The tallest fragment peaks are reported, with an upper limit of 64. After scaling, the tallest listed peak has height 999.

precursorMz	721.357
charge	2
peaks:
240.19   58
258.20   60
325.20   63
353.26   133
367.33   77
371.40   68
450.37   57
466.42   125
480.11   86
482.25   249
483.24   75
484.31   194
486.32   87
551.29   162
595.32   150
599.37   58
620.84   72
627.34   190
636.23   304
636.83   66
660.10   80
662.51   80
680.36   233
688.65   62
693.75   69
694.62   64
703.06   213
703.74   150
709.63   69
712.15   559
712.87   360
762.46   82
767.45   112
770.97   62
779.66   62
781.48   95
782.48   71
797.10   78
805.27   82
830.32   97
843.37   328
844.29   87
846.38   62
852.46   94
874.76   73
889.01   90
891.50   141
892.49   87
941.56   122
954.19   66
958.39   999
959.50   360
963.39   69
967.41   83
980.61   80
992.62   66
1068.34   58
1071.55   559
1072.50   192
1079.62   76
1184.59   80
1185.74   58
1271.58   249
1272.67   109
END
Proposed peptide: AVSLIDYETSESK
ID confidence: confident
Modified residues: none
Molecular formula: C62H100N14O25
Theoretical neutral mass: 1440.6984 Da
Stretches of unproven order: A1-V2, E11-K13
Labelled peaks: 240.19 = b3-18, 258.20 = b3, 353.26 = b4-18, 371.40 = b4, 450.37 = y4, 466.42 = b5-18, 484.31 = b5, 551.29 = y5, 599.37 = b6, 627.34 = y11-18^2, 636.23 = y11^2, 680.36 = y6, 712.15 = precursor-18^2, 762.46 = b7, 843.37 = y7, 844.29 = y7 iso1, 891.50 = b8, 892.49 = b8 iso1, 958.39 = y8, 959.50 = y8 iso1, 992.62 = b9, 1071.55 = y9, 1072.50 = y9 iso1, 1079.62 = b10, 1184.59 = y10, 1185.74 = y10 iso1, 1271.58 = y11, 1272.67 = y11 iso1

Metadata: Organisms in this study: Bathymodiolus thermophilus and Bathymodiolus azoricus. Protein cleavage by trypsin. Fragment tolerance: 0.5 m/z.